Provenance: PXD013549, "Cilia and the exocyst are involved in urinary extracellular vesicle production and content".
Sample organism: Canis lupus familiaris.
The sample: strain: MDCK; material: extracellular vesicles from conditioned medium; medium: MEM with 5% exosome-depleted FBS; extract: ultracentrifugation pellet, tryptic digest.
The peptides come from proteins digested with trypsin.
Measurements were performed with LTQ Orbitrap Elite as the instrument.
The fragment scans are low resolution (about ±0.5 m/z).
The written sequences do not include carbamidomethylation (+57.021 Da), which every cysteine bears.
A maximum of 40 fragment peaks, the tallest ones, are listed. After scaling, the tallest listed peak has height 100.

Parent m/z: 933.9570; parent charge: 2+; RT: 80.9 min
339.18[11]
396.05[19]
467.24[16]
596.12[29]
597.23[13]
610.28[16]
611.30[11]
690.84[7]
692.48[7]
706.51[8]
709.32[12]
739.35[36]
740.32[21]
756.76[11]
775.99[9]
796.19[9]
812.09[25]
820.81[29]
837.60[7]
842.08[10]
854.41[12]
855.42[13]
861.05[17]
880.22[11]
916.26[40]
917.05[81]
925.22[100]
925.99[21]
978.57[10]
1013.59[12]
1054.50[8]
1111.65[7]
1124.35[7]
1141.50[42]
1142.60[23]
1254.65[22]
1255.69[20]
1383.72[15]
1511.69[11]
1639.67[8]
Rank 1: QVQGAEISSIDEFCRK (secure)
Precursor mass error: +2.8 ppm | Intensity explained: 56% | Bonds covered: 9 of 15 | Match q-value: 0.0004 | Protein: Vacuolar protein sorting-associated protein 28 homolog (VPS28, A0A8C0TAV5) | Protein's organism: Canis lupus | Measured neutral mass: 1865.899 Da
Marked peaks: 339.18 (b3-NH3); 396.05 (b4-NH3); 467.24 (b5-NH3); 610.28 (y4); 692.48 (y11++); 709.32 (b7-NH3); 739.35 (y5); 740.32 (y5 13C); 854.41 (y6); 861.05 (b15++ or y15-H2O++); 925.22 (p-H2O++); 1013.59 (b10); 1054.50 (y8); 1111.65 (b11-NH3); 1141.50 (y9); 1142.60 (y9 13C); 1254.65 (y10); 1255.69 (y10 13C); 1383.72 (y11); 1511.69 (y13); 1639.67 (y14)